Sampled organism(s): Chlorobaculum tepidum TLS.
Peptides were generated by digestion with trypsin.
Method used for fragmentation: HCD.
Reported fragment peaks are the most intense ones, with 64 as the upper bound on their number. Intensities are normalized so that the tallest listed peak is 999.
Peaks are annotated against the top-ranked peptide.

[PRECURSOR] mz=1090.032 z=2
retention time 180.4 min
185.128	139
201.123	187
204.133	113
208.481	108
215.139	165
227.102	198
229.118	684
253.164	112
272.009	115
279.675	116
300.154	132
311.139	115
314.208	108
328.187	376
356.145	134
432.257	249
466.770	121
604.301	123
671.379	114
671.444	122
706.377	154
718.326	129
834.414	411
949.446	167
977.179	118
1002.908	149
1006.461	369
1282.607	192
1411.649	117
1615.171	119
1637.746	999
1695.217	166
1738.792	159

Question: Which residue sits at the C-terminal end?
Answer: Arginine (R)

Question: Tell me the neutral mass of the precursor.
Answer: (m/z − 1.00728) × 2 = 2178.049 Da.

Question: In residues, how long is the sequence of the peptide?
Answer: It has 20 residues.

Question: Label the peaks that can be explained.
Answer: 432.26 y4, 604.30 y6, 834.41 y8, 949.45 y9, 1006.46 y10, 1282.61 y12, 1411.65 y13, 1637.75 y15, 1738.79 y16, 229.12 b2, 328.19 b3, 201.12 a2, 215.14 internal-IT, 227.10 internal-PE, 314.21 internal-VIT, 356.15 internal-PEE

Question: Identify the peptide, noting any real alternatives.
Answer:
1) VEVITPEEYLGDVMGDLSGR: 0.99

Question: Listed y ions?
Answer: y4, y6, y8, y9, y10, y12, y13, y15 and y16.